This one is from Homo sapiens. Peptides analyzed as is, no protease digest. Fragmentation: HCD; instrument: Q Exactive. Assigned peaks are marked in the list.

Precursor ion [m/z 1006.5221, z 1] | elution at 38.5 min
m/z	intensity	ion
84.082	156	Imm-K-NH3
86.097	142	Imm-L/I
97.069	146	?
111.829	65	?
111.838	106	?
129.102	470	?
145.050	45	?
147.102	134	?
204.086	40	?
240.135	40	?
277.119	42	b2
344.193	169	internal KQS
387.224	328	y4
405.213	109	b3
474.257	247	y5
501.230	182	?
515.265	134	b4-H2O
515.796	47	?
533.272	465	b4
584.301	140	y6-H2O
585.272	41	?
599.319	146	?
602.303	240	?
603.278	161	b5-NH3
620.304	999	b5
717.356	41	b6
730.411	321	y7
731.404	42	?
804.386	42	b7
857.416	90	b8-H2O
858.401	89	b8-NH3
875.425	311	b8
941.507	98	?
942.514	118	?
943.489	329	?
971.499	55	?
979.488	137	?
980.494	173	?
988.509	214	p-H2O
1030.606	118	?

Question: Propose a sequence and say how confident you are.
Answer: FEKQSPSAL (very strong, 99%)

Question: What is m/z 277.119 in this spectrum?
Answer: Identity of m/z 277.119: b2 - the first 2 residues (FE), charge 1+.

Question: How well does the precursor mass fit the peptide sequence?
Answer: The error is +1.7 ppm, given a calculated m/z of 1006.5204.

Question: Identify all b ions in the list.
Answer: b2, b3, b4, b5, b6, b7 and b8.

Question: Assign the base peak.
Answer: m/z: 620.304 | Ion: b5 | Description: the first 5 residues (FEKQS), charge 1+